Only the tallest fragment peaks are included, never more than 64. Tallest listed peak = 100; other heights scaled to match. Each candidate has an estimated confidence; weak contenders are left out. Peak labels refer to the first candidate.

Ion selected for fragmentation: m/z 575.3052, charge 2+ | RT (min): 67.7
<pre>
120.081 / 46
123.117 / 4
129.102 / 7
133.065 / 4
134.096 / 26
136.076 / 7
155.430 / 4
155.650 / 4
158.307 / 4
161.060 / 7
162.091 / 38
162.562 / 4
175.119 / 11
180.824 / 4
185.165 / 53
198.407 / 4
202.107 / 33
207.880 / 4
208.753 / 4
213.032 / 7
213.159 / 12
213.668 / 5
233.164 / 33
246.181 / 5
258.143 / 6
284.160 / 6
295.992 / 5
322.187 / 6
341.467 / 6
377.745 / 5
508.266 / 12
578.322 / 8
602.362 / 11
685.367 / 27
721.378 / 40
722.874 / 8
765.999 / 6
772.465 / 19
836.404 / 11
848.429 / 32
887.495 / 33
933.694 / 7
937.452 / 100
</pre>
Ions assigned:
175.12 → y1
322.19 → y2
508.27 → y3
721.38 → y5
836.40 → y6
937.45 → y7
213.16 → b2
185.17 → a2
120.08 → Imm-F
Peptide call: VLTDNVWFR (very strong)
PTMs: none; Formula: C54H80N14O14; Calculated mass: 1148.5978 Da; Mass error: -1.7 ppm; Explained intensity: 43%; Cleavages seen: 6 of 8; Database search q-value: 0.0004; From protein: Tellurium resistance protein terZ (THSYN_05195, A0A2K8U485); Location: 59-67; Species: Candidatus Thiodictyon; Precursor neutral mass: 1148.596 Da

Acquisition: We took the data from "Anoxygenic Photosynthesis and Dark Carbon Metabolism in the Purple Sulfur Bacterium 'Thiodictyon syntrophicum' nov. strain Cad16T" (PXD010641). Source species: Candidatus Thiodictyon syntrophicum str. Cad16. Recorded for this sample: strain: Cad16T; genome: GCA_002813775.1; material: cells from in situ dialysis bag culture; medium: autotrophic Pfennig's medium II; setting: Lake Cadagno chemocline, in situ. For digestion, trypsin was used. Spectra were acquired by HCD fragmentation; the instrument was Q Exactive.